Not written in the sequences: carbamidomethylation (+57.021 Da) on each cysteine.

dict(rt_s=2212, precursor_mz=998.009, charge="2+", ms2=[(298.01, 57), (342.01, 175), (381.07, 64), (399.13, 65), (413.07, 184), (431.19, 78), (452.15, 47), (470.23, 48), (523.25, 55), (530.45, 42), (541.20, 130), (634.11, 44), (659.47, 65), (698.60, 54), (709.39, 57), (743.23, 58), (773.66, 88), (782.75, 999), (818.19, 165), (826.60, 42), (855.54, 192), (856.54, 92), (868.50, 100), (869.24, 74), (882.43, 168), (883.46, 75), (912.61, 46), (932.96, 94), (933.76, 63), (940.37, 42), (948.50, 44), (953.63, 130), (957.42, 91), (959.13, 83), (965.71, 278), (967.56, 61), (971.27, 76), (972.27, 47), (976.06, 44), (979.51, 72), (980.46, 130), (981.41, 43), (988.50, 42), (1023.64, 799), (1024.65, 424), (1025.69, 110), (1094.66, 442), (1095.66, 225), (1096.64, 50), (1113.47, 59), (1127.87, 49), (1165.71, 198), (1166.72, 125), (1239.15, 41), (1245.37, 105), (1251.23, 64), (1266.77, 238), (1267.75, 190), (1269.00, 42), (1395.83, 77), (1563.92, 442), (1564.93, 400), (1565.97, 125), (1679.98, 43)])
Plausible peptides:
#1 [+43.0058]-SETAPAETAAPAPVEKSPAK (confidence 80%)
Neutral mass: 1994.003 Da
Explained peaks: y5 (530.45), y6 +E (659.47), y8 +PV (855.54), y10 +PA (1023.64), y11 +A (1094.66), y12 +A (1165.71), y13 +T (1266.77), y13++ (634.11), y14 +E (1395.83), y14++ (698.60), y16 +PA (1563.92), y16++ (782.75), y17++ +A (818.19), y18++ +T (868.50), y19++ +E (932.96), y16-H2O++ (773.66), y8 M+1 (856.54), y10 M+1 (1024.65), y11 M+1 (1095.66), y12 M+1 (1166.72), y13 M+1 (1267.75), y16 M+1 (1564.93)

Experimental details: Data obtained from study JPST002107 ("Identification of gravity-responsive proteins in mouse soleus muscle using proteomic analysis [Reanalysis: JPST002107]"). Source species: Mus musculus. The protein sample was treated with trypsin for digestion. Which instrument and fragmentation? LTQ Orbitrap Elite and CID. Fragments were measured at unit resolution, so match them within 0.5 m/z.